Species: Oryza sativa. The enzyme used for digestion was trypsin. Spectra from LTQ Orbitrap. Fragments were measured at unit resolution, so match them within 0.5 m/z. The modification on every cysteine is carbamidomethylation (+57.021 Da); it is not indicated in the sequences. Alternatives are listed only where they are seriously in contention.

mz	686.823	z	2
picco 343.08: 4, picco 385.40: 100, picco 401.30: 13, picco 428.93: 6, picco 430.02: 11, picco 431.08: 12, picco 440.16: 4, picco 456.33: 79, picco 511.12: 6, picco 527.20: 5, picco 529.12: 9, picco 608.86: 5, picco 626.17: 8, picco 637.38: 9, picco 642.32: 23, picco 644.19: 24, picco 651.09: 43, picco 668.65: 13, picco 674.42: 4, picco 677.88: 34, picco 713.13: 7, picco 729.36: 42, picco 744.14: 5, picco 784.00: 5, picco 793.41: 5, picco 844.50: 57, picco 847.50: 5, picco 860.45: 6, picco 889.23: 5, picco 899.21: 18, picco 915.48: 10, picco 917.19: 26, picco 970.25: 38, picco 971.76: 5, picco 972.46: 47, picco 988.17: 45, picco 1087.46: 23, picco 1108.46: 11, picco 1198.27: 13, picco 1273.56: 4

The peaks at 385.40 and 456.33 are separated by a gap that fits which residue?
Gap: 70.93 | Match: alanine (A) | Residue mass: 71.04

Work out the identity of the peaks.
385.40 y3; 456.33 y4; 642.32 y5; 729.36 y6; 844.50 y7; 915.48 y8; 972.46 y9; 1087.46 y10; 608.86 y11^2+; 1273.56 y12; 637.38 y12^2+; 401.30 b4; 529.12 b6; 644.19 b7; 917.19 b9; 988.17 b10; 440.16 b5-18; 511.12 b6-18; 626.17 b7-18; 713.13 b8-18; 899.21 b9-18; 970.25 b10-18; 430.02 a5; 889.23 a9; 677.88 prec-18^2+

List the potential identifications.
VGEDGADSWAPLR [99%]

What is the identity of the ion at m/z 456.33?
m/z 456.33 is due to y4, that is, the last 4 residues (APLR), charge 1+.

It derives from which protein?
Os05g0410200 protein (Os05g0410200, Q6AU98), residues 207 to 219.

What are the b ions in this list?
b4, b6, b7, b9 and b10.